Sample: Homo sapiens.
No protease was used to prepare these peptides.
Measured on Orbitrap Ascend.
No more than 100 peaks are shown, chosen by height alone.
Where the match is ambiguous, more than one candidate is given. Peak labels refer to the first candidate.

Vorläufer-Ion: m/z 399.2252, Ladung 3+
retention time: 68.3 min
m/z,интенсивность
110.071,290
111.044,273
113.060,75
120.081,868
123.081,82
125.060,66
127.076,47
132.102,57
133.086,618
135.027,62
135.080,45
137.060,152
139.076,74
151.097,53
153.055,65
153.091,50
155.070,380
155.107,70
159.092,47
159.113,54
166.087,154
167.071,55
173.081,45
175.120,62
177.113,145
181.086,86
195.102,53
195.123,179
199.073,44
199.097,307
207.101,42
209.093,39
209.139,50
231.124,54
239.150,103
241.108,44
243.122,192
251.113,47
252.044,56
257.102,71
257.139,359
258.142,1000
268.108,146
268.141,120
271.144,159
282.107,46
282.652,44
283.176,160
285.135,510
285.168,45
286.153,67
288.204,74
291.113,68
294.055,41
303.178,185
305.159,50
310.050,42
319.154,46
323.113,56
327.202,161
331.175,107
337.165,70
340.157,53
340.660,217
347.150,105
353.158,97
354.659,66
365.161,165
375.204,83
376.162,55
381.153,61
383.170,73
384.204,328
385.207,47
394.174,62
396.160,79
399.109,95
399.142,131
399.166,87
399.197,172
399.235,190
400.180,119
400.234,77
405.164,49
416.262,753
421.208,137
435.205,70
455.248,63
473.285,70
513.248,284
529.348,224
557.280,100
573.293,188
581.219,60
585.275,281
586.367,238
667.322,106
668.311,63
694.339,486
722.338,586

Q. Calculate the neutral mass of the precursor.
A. Take the m/z, subtract 1.00728, multiply what remains by 3, and you get 1194.654 Da.

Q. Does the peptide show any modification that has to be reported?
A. No reportable modification.

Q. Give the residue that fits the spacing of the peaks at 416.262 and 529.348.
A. The step is 113.086; leucine or isoleucine (L/I) has residue mass 113.084 and matches it.

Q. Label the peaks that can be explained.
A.
y(1) +L 132.102
y(2) +R 288.204
y(3) +Q 416.262
y(4) +L 529.348
y(5) +G 586.367
b(2) +FH 285.135
b(3) +V 384.204
b(4) +E 513.248
b(6) +PG 667.322
a(2) 257.139
imm. H 110.071
imm. F 120.081
b(3) M+1 385.207

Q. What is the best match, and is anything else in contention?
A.
- FHVEPGLQRL, 99%